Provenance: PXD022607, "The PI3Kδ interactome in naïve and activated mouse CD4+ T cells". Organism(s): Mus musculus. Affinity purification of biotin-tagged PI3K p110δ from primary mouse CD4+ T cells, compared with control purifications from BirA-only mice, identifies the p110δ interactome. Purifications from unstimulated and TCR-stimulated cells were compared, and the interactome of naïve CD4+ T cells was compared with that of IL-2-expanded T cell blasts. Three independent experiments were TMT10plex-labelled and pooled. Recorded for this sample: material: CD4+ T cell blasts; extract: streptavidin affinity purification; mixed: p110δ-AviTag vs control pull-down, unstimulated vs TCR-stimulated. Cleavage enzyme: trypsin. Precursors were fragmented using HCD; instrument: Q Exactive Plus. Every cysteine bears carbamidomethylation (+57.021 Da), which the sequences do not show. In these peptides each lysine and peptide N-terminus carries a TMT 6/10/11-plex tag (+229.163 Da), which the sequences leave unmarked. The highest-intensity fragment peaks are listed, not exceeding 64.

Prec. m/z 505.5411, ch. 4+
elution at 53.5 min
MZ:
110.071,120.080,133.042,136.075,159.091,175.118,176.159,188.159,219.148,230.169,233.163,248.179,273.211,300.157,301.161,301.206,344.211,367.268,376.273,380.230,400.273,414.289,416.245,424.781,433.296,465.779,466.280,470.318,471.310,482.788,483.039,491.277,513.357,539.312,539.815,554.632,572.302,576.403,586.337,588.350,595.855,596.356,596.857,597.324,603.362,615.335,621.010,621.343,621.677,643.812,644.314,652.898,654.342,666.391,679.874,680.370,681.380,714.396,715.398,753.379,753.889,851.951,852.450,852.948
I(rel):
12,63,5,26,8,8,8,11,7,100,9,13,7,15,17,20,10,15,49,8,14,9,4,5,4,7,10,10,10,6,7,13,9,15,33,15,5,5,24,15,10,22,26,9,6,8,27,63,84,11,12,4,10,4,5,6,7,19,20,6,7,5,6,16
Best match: AVLFCLSEDKK plus a sodium ion in place of a proton (+21.982 Da), site not determined
ID confidence: 0.75
Neutral mass: 2018.135 Da
Identified fragments:
120.080 → imm. F
133.042 → imm. C(cam)
230.169 → intact tag
273.211 → a1
301.206 → b1
367.268 → y2^2+
376.273 → y1
400.273 → b2
424.781 → y3^2+
513.357 → b3
680.370 → y7^2+